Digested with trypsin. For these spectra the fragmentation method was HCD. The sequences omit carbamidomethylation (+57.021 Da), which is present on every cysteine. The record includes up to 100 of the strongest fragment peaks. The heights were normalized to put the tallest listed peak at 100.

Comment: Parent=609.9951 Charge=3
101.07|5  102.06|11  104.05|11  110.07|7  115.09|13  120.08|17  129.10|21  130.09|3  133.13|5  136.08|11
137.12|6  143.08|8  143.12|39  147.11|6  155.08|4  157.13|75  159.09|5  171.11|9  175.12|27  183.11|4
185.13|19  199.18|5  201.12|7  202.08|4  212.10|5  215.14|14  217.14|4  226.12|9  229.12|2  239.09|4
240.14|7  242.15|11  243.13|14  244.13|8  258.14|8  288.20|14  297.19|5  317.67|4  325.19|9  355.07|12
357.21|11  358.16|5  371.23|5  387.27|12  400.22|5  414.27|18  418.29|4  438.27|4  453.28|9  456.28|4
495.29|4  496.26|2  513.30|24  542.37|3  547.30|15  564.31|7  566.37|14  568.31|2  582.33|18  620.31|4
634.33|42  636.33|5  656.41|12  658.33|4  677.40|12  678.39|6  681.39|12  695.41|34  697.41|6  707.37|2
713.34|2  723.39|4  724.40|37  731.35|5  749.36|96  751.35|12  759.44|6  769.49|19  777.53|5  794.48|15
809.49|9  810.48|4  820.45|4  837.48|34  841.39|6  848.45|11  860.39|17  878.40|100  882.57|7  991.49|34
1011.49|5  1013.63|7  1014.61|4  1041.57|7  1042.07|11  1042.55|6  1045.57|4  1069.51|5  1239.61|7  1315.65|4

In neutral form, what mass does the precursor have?
The value is 1826.963 Da, the product of (m/z − 1.00728) and 3.

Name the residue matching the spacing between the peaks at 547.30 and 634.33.
The peaks are 87.03 apart, matching serine (S) with residue mass 87.03.

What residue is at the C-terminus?
It is arginine (R).

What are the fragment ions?
| m/z | ion |
|---|---|
| 102.06 | Imm-E |
| 115.09 | a1+ |
| 143.08 | b1+ |
| 143.12 | int GI-CO |
| 155.08 | int PG |
| 171.11 | int GI |
| 175.12 | y1+ |
| 212.10 | int PGG |
| 215.14 | int IE-CO |
| 240.14 | int EK-H2O |
| 243.13 | int IE |
| 244.13 | a2+ |
| 258.14 | int EK |
| 288.20 | y2+ |
| 317.67 | y5++ |
| 325.19 | b6-H2O++ |
| 358.16 | int IED |
| 371.23 | int EKI |
| 387.27 | y3+ |
| 400.22 | b3+ |
| 438.27 | int PGGII |
| 495.29 | b4-H2O+ |
| 513.30 | b4+ |
| 547.30 | y4+ |
| 634.33 | y5+ |
| 658.33 | y12++ |
| 707.37 | b7-NH3+ |
| 724.40 | b7+ |
| 731.35 | y6-H2O+ |
| 749.36 | y6+ |
| 809.49 | a8+ |
| 820.45 | b8-NH3+ |
| 837.48 | b8+ |
| 860.39 | y7-H2O+ |
| 878.40 | y7+ |
| 991.49 | y8+ |

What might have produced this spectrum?
[Carbamyl]-VEKIPGGIIEDSCVLR
Certainty: 99%
Alternatives: n/a

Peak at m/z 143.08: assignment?
The peak at m/z 143.08 comes from b1+, that is, the first residue (V), charge 1+.

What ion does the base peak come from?
What appears at m/z 878.40 is y7+, namely the last 7 residues (EDSCVLR), charge 1+.